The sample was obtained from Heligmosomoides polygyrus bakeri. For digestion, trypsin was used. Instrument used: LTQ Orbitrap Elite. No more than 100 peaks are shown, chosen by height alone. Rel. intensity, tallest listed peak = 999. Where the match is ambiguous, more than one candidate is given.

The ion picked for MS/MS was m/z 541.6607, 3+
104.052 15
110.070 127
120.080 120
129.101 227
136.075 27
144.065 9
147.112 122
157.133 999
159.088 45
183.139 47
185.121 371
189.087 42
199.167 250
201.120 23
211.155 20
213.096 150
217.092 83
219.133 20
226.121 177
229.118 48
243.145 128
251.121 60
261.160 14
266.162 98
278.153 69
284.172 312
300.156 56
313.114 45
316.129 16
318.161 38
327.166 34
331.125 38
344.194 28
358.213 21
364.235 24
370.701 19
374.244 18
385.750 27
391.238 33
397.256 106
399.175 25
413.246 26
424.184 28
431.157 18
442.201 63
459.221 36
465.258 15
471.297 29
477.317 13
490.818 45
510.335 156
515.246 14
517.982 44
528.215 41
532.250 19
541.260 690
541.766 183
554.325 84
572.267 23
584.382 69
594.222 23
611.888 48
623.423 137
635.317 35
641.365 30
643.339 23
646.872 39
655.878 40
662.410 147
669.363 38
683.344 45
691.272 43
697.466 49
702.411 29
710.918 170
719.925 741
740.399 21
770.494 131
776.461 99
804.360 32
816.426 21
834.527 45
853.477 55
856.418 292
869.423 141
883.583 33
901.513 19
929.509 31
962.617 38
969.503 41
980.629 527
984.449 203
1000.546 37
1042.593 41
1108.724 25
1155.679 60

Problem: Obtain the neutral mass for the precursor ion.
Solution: The value is 1621.960 Da, the product of (m/z − 1.00728) and 3.

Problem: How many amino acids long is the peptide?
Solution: 14 amino acid residues.

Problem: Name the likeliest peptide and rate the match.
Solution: ALDTNKPIFLLIHK [high, 99%]

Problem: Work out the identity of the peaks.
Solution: 147.112 y1; 284.172 y2; 397.256 y3; 510.335 y4; 623.423 y5; 770.494 y6; 385.750 y6^2; 883.583 y7; 980.629 y8; 490.818 y8^2; 1108.724 y9; 611.888 y10^2; 662.410 y11^2; 719.925 y12^2; 776.461 y13^2; 517.982 y13^3; 300.156 b3; 515.246 b5; 643.339 b6; 740.399 b7; 370.701 b7^2; 853.477 b8; 1000.546 b9; 129.101 y1-H2O; 266.162 y2-H2O; 710.918 y12-H2O^2; 157.133 a2; 229.118 int LD; 243.145 int NK; 261.160 int IF; 313.114 int DTN-H2O; 331.125 int DTN; 344.194 int TNK; 358.213 int PIF; 364.235 int LIH; 374.244 int IFL; 459.221 int DTNK; 471.297 int PIFL; 477.317 int LLIH; 584.382 int PIFLL; 697.466 int PIFLLI; 110.070 imm(H); 120.080 imm(F)